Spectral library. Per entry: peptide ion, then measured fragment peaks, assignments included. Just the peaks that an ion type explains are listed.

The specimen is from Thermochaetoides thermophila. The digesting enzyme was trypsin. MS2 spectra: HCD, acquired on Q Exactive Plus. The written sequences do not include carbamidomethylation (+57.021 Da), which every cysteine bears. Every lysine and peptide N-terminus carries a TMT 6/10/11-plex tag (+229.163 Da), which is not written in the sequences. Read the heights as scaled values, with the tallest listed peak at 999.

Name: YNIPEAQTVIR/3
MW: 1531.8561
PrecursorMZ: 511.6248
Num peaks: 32
175.118 106 y(1)
199.107 106 internal-PE-CO
200.102 23 internal-AQ
227.102 163 internal-PE
230.169 137 whole tag
271.175 41 y(2)-NH3
288.202 36 y(2)
298.138 43 internal-PEA
365.237 29 a(1)
387.270 51 y(3)
393.232 136 b(1)
426.197 21 internal-PEAQ
448.253 53 y(8)-H2O++
457.257 102 y(8)++
479.280 73 a(2)
488.317 222 y(4)
507.275 999 b(2)
592.364 258 a(3)
598.364 19 y(5)-H2O
599.351 44 y(5)-NH3
616.376 182 y(5)
620.359 570 b(3)
669.402 24 y(6)-H2O
670.391 27 y(6)-NH3
687.413 368 y(6)
798.445 105 y(7)-H2O
816.455 255 y(7)
846.455 151 b(5)
895.495 40 y(8)-H2O
896.488 41 y(8)-NH3
913.508 377 y(8)
917.488 46 b(6)
Confidence: 0.99

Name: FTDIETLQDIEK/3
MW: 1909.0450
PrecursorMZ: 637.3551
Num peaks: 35
101.071 24 immonium Q
102.055 33 immonium E
187.144 88 internal-TL-CO
215.139 55 internal-TL
230.170 119 whole tag
242.149 60 internal-LQ
243.133 17 internal-IE
244.092 130 internal-QD
357.176 82 internal-LQD
376.275 442 y(1)
377.238 41 b(1)
422.241 81 y(5)-H2O++
458.224 31 internal-TLQD
478.285 31 b(2)
487.307 100 y(2)-H2O
505.317 999 y(2)
593.312 584 b(3)
618.401 424 y(3)
678.401 24 a(4)
706.396 483 b(4)
715.418 36 y(4)-H2O
733.428 673 y(4)
807.444 69 a(5)
835.439 694 b(5)
843.476 60 y(5)-H2O
844.462 190 y(5)-NH3
861.487 305 y(5)
908.492 54 a(6)
918.476 480 b(6)-H2O
936.486 541 b(6)
974.571 31 y(6)
1021.576 29 a(7)
1031.560 72 b(7)-H2O
1049.571 109 b(7)
1292.657 72 b(9)
Confidence: 0.99

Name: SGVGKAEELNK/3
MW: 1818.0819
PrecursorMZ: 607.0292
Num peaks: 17
230.170 852 whole tag
376.275 499 y(1)
479.801 343 b(6)++
490.318 618 y(2)
544.322 551 b(7)++
601.027 532 prec-H2O+++
603.402 468 y(3)
608.843 999 b(8)++
665.387 368 b(9)++
722.406 245 b(10)++
722.905 263 b(10)++ 13C
732.447 316 y(4)
861.486 317 y(5)
958.600 79 b(6)
1087.638 87 b(7)
1216.685 141 b(8)
1329.768 116 b(9)
Confidence: 0.90